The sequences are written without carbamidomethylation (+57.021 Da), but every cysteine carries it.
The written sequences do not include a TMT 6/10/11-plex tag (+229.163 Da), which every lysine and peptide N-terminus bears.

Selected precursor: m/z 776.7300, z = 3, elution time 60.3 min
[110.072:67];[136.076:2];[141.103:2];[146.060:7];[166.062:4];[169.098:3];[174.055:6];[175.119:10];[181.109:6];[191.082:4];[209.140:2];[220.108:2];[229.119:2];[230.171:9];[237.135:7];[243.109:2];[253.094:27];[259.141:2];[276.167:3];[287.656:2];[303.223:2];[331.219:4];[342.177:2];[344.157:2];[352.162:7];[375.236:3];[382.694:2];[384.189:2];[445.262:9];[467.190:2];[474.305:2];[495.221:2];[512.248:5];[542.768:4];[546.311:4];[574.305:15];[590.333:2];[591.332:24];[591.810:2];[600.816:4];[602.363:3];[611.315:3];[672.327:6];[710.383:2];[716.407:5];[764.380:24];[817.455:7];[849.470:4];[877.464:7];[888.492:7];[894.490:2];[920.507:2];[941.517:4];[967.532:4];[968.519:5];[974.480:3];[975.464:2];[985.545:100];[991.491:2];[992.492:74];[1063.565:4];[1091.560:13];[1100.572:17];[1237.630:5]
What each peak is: [(175.119, "y1 +R"), (276.167, "y2 +T"), (375.236, "y3 +V"), (474.305, "y4 +V"), (602.363, "y5 +Q"), (716.407, "y6 +N"), (817.455, "y7 +T"), (888.492, "y8 +A"), (985.545, "y9 +P"), (1100.572, "y10 +D"), (1237.630, "y11 +H"), (331.219, "b1 +T"), (445.262, "b2 +N"), (574.305, "b3 +E"), (764.380, "b4 +W[Trp->Kynurenin]"), (877.464, "b5 +I"), (992.492, "b6 +D"), (1091.560, "b7 +V"), (672.327, "b9²⁺ +HD"), (259.141, "y2-NH3"), (967.532, "y9-H2O"), (968.519, "y9-NH3"), (974.480, "b6-H2O"), (975.464, "b6-NH3"), (303.223, "a1"), (546.311, "a3"), (849.470, "a5"), (1063.565, "a7"), (141.103, "PA-CO internal"), (169.098, "PA internal"), (209.140, "VH-CO internal"), (229.119, "ID internal"), (237.135, "VH internal"), (243.109, "NQ internal"), (253.094, "HD internal"), (342.177, "NQV internal"), (344.157, "TNQ internal"), (352.162, "DVH internal"), (384.189, "PATN internal"), (467.190, "DVHD internal"), (512.248, "PATNQ internal"), (611.315, "PATNQV internal"), (110.072, "imm(H)"), (230.171, "whole tag")]
Sequences that fit:
* TNEW[Trp->Kynurenin]IDVHDPATNQVVTR	probable, 90%
Modified residues: oxidation to kynurenine on W4
Monoisotopic mass: 2327.1709 Da
Error: -1.2 ppm
Matched intensity: 85%
Neutral mass: 2327.168 Da

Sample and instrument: Material from Drosophila melanogaster was analysed. Recorded for this sample: extract: iPOND streptavidin pull-down of EdU-labelled nascent chromatin; multiplexed conditions: EdU pulse and thymidine chase replicates. The protease used was trypsin. Fragmentation method: HCD.